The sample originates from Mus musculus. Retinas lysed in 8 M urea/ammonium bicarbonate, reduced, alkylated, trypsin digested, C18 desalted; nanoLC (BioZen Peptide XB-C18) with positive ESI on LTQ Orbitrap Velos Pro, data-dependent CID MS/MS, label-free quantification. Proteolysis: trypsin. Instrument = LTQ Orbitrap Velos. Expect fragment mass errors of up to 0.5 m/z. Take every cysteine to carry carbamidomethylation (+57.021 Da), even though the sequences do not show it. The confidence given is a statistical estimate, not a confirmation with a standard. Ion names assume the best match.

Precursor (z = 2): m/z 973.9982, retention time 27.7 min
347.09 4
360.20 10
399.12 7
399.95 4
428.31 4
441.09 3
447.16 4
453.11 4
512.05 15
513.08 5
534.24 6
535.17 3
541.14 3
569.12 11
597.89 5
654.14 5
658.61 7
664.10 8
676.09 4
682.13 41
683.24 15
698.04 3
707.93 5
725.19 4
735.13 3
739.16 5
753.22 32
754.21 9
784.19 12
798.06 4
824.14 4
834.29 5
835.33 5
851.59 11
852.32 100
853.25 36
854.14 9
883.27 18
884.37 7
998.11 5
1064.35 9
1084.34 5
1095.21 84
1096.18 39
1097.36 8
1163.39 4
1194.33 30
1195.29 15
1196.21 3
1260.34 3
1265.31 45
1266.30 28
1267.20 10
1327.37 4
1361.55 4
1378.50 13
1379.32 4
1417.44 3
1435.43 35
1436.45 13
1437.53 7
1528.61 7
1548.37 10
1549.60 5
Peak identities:
| m/z | ion |
|---|---|
| 784.19 | y6 |
| 883.27 | y7 |
| 1095.21 | y9 |
| 1194.33 | y10 |
| 1265.31 | y11 |
| 1378.50 | y12 |
| 1435.43 | y13 |
| 399.12 | b4 |
| 512.05 | b5 |
| 569.12 | b6 |
| 682.13 | b7 |
| 753.22 | b8 |
| 852.32 | b9 |
| 1064.35 | b11 |
| 1163.39 | b12 |
| 1361.55 | y12-NH3 |
| 1417.44 | y13-H2O |
| 664.10 | b7-H2O |
| 735.13 | b8-H2O |
| 834.29 | b9-H2O |
| 541.14 | a6 |
| 654.14 | a7 |
| 725.19 | a8 |
| 513.08 | b5+i |
| 683.24 | b7+i |
| 754.21 | b8+i |
| 853.25 | b9+i |
| 884.37 | y7+i |
| 1096.18 | y9+i |
| 1195.29 | y10+i |
| 1266.30 | y11+i |
| 1379.32 | y12+i |
| 1436.45 | y13+i |
Candidates:
1. GFGHIGIAVPDVYSACKR (high)
PTMs: only the fixed ones
Molecular formula: C87H135N25O24S
Theoretical neutral mass: 1945.9833 Da
Intensity explained: 79%
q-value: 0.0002
Protein's organism: Mus musculus
Measured neutral mass: 1945.982 Da